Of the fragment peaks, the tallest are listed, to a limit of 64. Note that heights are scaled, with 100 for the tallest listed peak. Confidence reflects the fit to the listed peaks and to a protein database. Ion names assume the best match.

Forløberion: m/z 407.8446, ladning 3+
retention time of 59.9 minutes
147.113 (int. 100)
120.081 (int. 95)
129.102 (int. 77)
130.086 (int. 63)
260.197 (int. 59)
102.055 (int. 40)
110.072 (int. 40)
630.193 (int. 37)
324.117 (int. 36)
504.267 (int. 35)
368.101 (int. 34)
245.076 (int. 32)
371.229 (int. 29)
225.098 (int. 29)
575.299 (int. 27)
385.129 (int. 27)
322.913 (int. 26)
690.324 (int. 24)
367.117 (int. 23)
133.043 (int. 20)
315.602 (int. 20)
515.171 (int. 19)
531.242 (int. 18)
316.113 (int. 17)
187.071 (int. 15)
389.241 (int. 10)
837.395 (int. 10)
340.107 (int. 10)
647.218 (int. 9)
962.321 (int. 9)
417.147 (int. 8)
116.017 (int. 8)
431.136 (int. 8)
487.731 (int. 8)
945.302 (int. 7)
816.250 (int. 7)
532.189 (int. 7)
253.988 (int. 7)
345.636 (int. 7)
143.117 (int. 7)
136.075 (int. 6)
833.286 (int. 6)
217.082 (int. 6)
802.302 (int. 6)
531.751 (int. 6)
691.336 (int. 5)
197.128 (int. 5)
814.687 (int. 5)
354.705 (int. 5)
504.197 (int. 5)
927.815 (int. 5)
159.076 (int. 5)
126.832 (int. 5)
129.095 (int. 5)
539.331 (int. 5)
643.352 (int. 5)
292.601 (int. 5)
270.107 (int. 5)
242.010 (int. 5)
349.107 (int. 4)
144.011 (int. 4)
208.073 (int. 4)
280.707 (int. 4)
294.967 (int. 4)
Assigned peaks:
147.113 y1
260.197 y2
389.241 y3
504.267 y4
575.299 y5
690.324 y6
837.395 y7
487.731 y8++
531.242 y9++
385.129 b3
532.189 b4
647.218 b5
324.117 b5++
833.286 b7
417.147 b7++
962.321 b8
129.102 y1-H2O
130.086 y1-NH3
371.229 y3-H2O
367.117 b3-H2O
133.043 a1
159.076 int DA-CO
187.071 int DA
217.082 int DE-CO
225.098 int SH
245.076 int DE
316.113 int ADE
102.055 imm. E
110.072 imm. H
120.081 imm. F
First choice: C(cam)SHFDADEIK (0.99)
Modified residues: carbamidomethylation on C1
Monoisotopic mass: 1220.5132 Da
Mass error: -1.0 ppm
Organism: Homo sapiens
Precursor neutral mass: 1220.512 Da

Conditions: The sample derives from Homo sapiens. The sample: material: colorectal tissue, microdissected cells (FFPE); clinical group: cancer. The spectra were recorded with HCD fragmentation.